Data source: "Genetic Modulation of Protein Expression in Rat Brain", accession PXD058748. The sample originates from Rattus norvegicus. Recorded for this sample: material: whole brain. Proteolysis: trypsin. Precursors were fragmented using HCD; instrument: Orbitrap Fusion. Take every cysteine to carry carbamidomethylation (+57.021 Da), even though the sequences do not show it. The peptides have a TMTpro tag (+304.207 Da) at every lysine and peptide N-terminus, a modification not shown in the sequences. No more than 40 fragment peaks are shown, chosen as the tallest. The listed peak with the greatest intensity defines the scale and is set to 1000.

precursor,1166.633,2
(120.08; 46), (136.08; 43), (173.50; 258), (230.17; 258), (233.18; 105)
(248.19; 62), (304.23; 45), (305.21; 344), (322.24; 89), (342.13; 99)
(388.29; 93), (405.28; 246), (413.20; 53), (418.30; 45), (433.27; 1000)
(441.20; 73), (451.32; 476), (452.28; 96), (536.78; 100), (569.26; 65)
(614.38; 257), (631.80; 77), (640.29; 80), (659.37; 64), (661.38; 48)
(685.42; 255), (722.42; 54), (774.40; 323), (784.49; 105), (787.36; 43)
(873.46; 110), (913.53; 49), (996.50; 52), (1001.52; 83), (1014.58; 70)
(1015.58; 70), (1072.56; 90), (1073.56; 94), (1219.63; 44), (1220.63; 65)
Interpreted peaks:
m/z 451.32: y1 +K
m/z 614.38: y2 +Y
m/z 685.42: y3 +A
m/z 784.49: y4 +V
m/z 913.53: y5 +E
m/z 1014.58: y6 +T
m/z 433.27: b1 +Q
m/z 659.37: b3 +PE
m/z 774.40: b4 +D
m/z 873.46: b5 +V
m/z 1001.52: b6 +Q
m/z 1072.56: b7 +A
m/z 1219.63: b8 +F
m/z 405.28: a1
m/z 342.13: int. PED
m/z 441.20: int. PEDV
m/z 569.26: int. PEDVQ
m/z 640.29: int. PEDVQA
m/z 120.08: immonium F
m/z 136.08: immonium Y
m/z 305.21: tag ion
m/z 1015.58: y6 13C
m/z 1073.56: b7 13C
m/z 1220.63: b8 13C
Call: QPEDVQAFVTEVAYK (high, 99%)
Modifications: only the fixed ones
Calculated mass: 2331.2608 Da
Matched intensity: 74%
Protein match: Dihydroxyacetone phosphate acyltransferase (Gnpat, Q9ES71)